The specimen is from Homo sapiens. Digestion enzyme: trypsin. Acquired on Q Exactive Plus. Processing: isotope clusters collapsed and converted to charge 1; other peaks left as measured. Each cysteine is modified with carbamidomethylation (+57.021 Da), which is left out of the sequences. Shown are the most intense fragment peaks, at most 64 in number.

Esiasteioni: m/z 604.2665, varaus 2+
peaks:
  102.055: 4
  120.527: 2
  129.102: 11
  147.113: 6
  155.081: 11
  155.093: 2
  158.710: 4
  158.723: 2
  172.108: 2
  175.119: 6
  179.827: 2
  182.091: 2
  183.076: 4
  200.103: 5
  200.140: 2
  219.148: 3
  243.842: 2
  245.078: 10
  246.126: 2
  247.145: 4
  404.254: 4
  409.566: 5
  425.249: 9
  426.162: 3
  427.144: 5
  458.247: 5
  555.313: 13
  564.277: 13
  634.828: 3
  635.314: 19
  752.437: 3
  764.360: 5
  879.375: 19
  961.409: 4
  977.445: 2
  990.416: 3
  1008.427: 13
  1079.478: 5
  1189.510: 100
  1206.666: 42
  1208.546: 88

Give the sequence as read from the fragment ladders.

The neutral mass calculated from the precursor m/z 604.2665 and charge 2+ is 1206.518 Da.

y series, read from the C-terminus, starting from water plus a proton (19.018):
y1 147.113: +128.095 = K
y(n) 404.254: +257.141 = a gap, perhaps E + K, or R + T
y(n) 564.277: +160.023 = C(+57.02)
y(n) 635.314: +71.037 = A
y(n) 764.360: +129.046 = E
y(n) 879.375: +115.015 = D
y(n) 1008.427: +129.052 = E
y(n) 1079.478: +71.051 = A
What is left from the last y ion to MH+: 128.05 = Q

Sequence with mass gaps: QAEDEAC[257.141]K.

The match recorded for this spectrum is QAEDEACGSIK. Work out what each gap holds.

257.141 = GSI (calculated 257.138)
Its calculated mass is 1206.519 Da, and the precursor gives 1206.518.

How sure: 0.99
Annotated peaks: 147.113 = y1, 404.254 = y4, 564.277 = y5, 635.314 = y6, 764.360 = y7, 879.375 = y8, 1008.427 = y9, 1079.478 = y10, 200.103 = b2, 129.102 = y1-H2O, 990.416 = y9-H2O, 182.091 = b2-H2O, 183.076 = b2-NH3, 426.162 = b4-H2O, 427.144 = b4-NH3, 172.108 = a2, 102.055 = imm(E)